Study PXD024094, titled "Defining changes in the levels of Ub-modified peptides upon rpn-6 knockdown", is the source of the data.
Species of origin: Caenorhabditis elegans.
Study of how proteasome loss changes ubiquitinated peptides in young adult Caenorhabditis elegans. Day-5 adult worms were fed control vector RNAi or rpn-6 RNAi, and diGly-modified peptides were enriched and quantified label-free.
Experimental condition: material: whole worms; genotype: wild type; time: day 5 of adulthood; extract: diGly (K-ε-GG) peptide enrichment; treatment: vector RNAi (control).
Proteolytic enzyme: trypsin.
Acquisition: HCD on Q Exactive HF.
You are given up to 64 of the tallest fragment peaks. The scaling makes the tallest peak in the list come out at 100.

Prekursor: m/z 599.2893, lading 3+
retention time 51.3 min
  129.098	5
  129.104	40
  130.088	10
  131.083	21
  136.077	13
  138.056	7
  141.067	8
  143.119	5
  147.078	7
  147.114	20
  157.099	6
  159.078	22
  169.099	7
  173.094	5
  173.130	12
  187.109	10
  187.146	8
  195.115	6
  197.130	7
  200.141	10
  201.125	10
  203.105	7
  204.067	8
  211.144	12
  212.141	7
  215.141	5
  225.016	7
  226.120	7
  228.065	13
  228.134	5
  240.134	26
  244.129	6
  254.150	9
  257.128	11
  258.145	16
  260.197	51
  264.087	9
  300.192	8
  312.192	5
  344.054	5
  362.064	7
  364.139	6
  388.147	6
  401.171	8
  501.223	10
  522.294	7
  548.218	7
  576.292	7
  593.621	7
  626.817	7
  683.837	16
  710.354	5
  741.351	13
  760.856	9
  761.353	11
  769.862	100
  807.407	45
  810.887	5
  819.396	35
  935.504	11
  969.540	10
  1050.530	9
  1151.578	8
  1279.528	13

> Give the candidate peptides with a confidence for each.
* GTVGDNTTDKPGMFDLK | 0.99

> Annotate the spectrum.
129.104 = y(1)-H2O, 130.088 = y(1)-NH3, 131.083 = a(2), 141.067 = b(2)-H2O, 147.114 = y(1), 157.099 = int. VG, 159.078 = b(2), 173.130 = int. TV-CO, 201.125 = int. TV, 203.105 = int. TT, 240.134 = b(3)-H2O, 244.129 = int. DK, 258.145 = b(3), 260.197 = y(2), 388.147 = int. GDNT, 522.294 = y(4), 548.218 = int. PGMFD, 576.292 = y(10)(2+), 626.817 = y(11)(2+), 683.837 = y(12)(2+), 710.354 = y(6), 741.351 = y(13)(2+), 760.856 = y(14)-H2O(2+), 761.353 = y(14)-NH3(2+), 769.862 = y(14)(2+), 807.407 = y(7), 810.887 = y(15)-NH3(2+), 819.396 = y(15)(2+), 935.504 = y(8), 1050.530 = y(9), 1151.578 = y(10)

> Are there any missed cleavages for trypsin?
None were missed.

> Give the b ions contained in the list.
b2 and b3.

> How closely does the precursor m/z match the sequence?
A theoretical m/z of 599.2892 puts the error at +0.1 ppm.